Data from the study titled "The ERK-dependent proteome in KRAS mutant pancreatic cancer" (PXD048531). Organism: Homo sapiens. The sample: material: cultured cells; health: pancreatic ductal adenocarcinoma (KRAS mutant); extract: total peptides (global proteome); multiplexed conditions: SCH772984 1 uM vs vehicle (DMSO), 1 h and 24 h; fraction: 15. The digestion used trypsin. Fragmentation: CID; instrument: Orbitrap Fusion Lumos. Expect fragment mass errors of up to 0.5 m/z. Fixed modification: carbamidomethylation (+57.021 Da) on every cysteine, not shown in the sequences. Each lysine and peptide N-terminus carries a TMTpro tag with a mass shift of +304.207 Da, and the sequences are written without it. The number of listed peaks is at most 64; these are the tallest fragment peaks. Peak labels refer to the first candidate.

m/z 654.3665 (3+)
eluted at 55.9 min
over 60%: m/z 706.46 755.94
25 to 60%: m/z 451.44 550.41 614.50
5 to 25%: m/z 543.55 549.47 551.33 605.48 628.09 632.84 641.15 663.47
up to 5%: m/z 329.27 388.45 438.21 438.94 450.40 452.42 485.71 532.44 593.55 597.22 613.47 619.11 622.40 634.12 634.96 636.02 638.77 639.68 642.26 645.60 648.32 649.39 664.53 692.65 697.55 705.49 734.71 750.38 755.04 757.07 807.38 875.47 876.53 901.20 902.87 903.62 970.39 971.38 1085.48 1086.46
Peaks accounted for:
451.44,y1 +K
550.41,y2 +V
663.47,y3 +I
734.71,y4 +A
649.39,b3 +TNE
970.39,b6 +TGY
614.50,b8^2 +QE
706.46,b10^2 +AI
755.94,b11^2 +V
532.44,y2-H2O
645.60,y3-H2O
605.48,b8-H2O^2
641.15,b9-H2O^2
452.42,y1+i
551.33,y2+i
664.53,y3+i
971.38,b6+i
Matches: {"TNETGYQEAIVK": "confident, 99%"}
Modified residues: only the fixed ones | Molecular formula: C74[13C]14H143N17[15N]4O28 | Monoisotopic mass: 1960.0763 Da | Precursor error: +0.7 ppm | Intensity explained: 79% | Taxon: Homo sapiens | Measured neutral mass: 1960.078 Da | Order taken from the database: T1-E3, T4-Y6, Q7-E8